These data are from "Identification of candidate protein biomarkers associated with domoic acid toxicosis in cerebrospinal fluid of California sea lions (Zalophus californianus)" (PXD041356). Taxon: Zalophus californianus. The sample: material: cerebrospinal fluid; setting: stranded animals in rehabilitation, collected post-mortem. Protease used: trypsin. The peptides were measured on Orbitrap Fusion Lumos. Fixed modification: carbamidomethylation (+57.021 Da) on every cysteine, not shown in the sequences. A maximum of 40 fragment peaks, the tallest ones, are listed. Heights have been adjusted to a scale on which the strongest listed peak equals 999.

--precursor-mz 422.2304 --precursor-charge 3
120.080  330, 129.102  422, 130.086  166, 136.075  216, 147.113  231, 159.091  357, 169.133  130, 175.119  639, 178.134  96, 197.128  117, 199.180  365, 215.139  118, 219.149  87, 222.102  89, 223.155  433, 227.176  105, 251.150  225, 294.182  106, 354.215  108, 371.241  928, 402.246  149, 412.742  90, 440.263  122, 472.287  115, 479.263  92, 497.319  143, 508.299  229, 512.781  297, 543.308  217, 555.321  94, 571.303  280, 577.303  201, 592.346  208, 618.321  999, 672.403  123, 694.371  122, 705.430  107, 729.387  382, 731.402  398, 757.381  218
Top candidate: RPVSMWHPVR, confident, 99%
Calculated mass: 1263.6659 Da; Cleavages seen: 5 of 9; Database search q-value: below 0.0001; Measured neutral mass: 1263.669 Da
Peaks accounted for:
  371.241 y3
  175.119 y1
  729.387 a6
  159.091 immonium W
  571.303 b5
  508.299 y4
  757.381 b6
  543.308 a5
  440.263 b4
  354.215 y3-NH3